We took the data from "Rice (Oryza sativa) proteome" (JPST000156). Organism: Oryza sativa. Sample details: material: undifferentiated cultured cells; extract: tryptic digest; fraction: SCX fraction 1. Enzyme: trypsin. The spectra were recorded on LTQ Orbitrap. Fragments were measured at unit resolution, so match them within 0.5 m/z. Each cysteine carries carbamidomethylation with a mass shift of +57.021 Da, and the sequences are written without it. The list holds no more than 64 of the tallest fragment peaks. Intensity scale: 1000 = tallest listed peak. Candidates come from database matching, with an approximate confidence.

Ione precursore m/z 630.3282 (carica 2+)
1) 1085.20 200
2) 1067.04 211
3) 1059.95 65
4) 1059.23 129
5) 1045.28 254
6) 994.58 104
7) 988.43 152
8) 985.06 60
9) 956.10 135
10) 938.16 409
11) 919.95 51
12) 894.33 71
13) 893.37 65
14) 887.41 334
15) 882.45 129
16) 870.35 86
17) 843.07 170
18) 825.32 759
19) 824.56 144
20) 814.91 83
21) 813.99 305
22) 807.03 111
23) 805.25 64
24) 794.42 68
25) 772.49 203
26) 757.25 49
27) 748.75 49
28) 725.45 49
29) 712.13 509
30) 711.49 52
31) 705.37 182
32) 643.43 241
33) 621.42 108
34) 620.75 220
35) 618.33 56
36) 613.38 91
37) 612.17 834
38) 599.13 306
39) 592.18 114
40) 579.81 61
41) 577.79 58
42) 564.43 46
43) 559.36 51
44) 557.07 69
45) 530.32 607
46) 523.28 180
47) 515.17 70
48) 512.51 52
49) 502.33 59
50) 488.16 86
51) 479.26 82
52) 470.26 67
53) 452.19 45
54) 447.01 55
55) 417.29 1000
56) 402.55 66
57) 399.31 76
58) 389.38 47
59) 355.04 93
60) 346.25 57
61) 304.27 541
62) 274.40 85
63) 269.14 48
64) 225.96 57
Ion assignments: 304.27: y2 +ER; 417.29: y3 +L; 530.32: y4 +L; 643.43: y5 +L; 772.49: y6 +E; 887.41: y7 +D; 988.43: y8 +T; 488.16: b5; 870.35: y7-17; 355.04: b4-18; 470.26: b5-18; 599.13: b6-18; 825.32: b8-18; 621.42: prec-18^2+
Matches: {"EAATDELLLER": "99%"}
Monoisotopic mass: 1258.6405 Da; Error: +1.1 ppm; Protein match: Os03g0374100 protein (Os03g0374100, Q0DRL3); Residues: 255-265; Taxon: Oryza sativa